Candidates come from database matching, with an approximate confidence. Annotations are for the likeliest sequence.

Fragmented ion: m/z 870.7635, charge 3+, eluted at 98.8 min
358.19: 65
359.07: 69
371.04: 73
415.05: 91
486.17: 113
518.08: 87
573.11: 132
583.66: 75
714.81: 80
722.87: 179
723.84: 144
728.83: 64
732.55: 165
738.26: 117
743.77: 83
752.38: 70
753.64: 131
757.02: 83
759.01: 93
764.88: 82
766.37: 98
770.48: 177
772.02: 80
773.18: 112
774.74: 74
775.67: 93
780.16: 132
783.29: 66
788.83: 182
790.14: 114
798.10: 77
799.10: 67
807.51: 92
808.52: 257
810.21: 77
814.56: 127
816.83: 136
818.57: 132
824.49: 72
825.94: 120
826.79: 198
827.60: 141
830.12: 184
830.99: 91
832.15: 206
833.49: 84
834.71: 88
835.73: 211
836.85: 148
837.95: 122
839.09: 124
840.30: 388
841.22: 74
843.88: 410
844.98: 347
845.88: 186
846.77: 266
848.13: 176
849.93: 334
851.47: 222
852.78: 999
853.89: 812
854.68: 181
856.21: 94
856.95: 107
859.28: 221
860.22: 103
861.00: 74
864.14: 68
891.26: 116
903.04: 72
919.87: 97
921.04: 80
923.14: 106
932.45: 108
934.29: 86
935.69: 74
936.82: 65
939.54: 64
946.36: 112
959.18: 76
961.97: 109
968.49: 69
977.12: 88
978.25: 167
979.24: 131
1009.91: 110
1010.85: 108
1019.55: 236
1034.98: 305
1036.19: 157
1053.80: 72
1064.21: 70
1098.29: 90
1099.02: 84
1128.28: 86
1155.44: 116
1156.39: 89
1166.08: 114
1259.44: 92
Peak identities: 1019.55 -> b20++ | 722.87 -> b13++ | 816.83 -> b15++ | 573.11 -> y7+ | 486.17 -> y6+ | 807.51 -> y9+ | 415.05 -> y5+ | 583.66 -> y14++ | 359.07 -> b3+ | 358.19 -> y4+
Rank 1: DKDAMVLSVLQMLMGGGGSFSAGGPGK, 99%
Modifications: none; Elemental formula: C111H184N30O36S3; Precursor mass error: +1.3 ppm; Share of listed intensity explained: 8%; Bond coverage: 8 of 26; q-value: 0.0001

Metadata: The protease used was trypsin. MS2 fragmentation method: CID. The fragment scans are low resolution (about ±0.5 m/z).